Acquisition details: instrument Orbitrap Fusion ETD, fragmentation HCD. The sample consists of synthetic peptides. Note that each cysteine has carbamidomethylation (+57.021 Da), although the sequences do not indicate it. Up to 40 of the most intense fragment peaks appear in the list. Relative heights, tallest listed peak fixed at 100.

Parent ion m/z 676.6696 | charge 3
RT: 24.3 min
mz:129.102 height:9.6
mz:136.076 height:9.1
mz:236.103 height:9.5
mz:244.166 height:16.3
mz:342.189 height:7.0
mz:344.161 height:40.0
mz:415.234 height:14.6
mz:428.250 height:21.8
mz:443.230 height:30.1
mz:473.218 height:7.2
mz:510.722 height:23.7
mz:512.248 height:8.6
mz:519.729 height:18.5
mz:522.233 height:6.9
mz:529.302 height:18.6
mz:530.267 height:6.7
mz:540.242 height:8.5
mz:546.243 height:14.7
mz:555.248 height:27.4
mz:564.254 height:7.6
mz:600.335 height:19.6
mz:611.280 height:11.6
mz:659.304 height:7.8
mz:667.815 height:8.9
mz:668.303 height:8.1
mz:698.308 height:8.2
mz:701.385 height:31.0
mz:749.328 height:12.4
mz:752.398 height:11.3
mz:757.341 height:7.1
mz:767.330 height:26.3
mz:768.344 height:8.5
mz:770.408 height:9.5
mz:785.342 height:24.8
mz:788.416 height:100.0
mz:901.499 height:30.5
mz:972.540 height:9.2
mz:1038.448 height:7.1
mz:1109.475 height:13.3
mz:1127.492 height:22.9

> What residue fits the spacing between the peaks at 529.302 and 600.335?
gap=71.033; residue=alanine (A); residue mass=71.037

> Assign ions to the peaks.
244.166 is y2 +PK, 428.250 is y4 +PS, 529.302 is y5 +T, 600.335 is y6 +A, 701.385 is y7 +T, 788.416 is y8 +S, 901.499 is y9 +I, 972.540 is y10 +A, 540.242 is b5, 611.280 is b6 +A, 698.308 is b7 +S, 785.342 is b8 +S, 1127.492 is b12, 564.254 is b12++, 129.102 is y1-H2O, 342.189 is y7-H2O++, 770.408 is y8-H2O, 522.233 is b5-H2O, 767.330 is b8-H2O, 1038.448 is b11-H2O, 519.729 is b11-H2O++, 1109.475 is b12-H2O, 555.248 is b12-H2O++, 512.248 is a5, 757.341 is a8, 768.344 is b8-H2O M+1

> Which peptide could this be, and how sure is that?
TDHSVASSPSSAISTATPSPK, 99%

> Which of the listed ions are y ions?
y2, y4, y5, y6, y7, y8, y9 and y10.

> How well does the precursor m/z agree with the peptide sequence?
A theoretical m/z of 676.6675 puts the error at +3.1 ppm.

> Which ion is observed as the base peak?
The ion y8 accounts for m/z 788.416: the last 8 residues (STATPSPK), charge 1+.

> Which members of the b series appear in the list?
b5, b6, b7, b8 and b12.